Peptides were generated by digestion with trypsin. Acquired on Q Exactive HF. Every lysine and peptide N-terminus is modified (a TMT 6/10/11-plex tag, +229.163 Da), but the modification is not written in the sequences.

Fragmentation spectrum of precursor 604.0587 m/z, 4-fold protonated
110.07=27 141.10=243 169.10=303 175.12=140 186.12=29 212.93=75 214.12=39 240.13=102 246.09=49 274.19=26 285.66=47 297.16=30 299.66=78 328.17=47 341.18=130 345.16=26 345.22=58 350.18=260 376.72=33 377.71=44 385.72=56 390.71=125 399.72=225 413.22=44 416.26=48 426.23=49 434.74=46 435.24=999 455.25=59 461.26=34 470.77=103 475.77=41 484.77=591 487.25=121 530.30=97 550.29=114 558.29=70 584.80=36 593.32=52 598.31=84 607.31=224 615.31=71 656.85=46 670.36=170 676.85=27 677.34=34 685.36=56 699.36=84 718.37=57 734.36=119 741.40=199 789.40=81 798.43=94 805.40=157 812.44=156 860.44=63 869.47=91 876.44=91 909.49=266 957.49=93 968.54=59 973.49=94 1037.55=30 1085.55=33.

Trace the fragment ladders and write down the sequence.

Precursor: m/z 604.0587; charge: 4+; neutral mass: 2412.206 Da.

The y ions, taken from the C-terminus, build up from water plus a proton (19.018):
y1 175.12: +156.10 = R
y2 274.19: +99.07 = V
y3 345.22: +71.03 = A
y4 416.26: +71.04 = A
y5 530.30: +114.04 = N
y6 677.34: +147.04 = M(+15.99)
y7 734.36: +57.02 = G
y8 805.40: +71.04 = A
y9 876.44: +71.04 = A
y10 973.49: +97.05 = P
Delta (MH+ - last y): 1439.72 = a gap of unknown composition

b series, N-terminal end first, starting from the mass of a proton (1.007):
b ion 461.26: +460.25 = a gap of unknown composition
b ion 598.31: +137.05 = H
b ion 699.36: +101.05 = T
b ion 798.43: +99.07 = V
b ion 869.47: +71.04 = A
b ion 968.54: +99.07 = V

Across the two ladders, b 968.54 to the complement of y 973.49: 472.19 = a gap of unknown composition

Putting the steps together: <460.25>HTVAV<472.19>PAAGM[Oxidation]NAAVR. This is not a full sequence.

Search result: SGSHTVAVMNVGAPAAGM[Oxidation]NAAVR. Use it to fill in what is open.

Gap 460.25 -> [TMT6plex]-SGS (460.248)
Gap 472.19 -> MNVGA (472.210)
Peptide mass: 2412.220 Da (calculated).

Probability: 99%
Labelled peaks: 110.07 imm(H), 141.10 internal AP-CO, 169.10 internal AP, 175.12 y1, 186.12 internal NV-CO, 214.12 internal NV, 240.13 internal APA, 246.09 internal MN, 274.19 y2, 297.16 internal GAPA, 299.66 b4++, 341.18 b5-H2O++, 345.16 internal VMN, 345.22 y3, 350.18 b5++, 390.71 b6-H2O++, 399.72 b6++, 416.26 y4, 426.23 b7-H2O++, 435.24 b7++, 455.25 y10-CH4SO++, 461.26 b3, 475.77 b8-H2O++, 484.77 b8++, 487.25 y10++, 530.30 y5, 550.29 b9++, 598.31 b4, 607.31 b10++, 656.85 b11++, 670.36 y7-CH4SO, 676.85 b12-NH3++, 677.34 y6, 685.36 b12++, 699.36 b5, 734.36 y7, 741.40 y8-CH4SO, 798.43 b6, 805.40 y8, 812.44 y9-CH4SO, 860.44 b17-NH3++, 869.47 b7, 876.44 y9, 909.49 y10-CH4SO, 968.54 b8, 973.49 y10, 1037.55 y12-CH4SO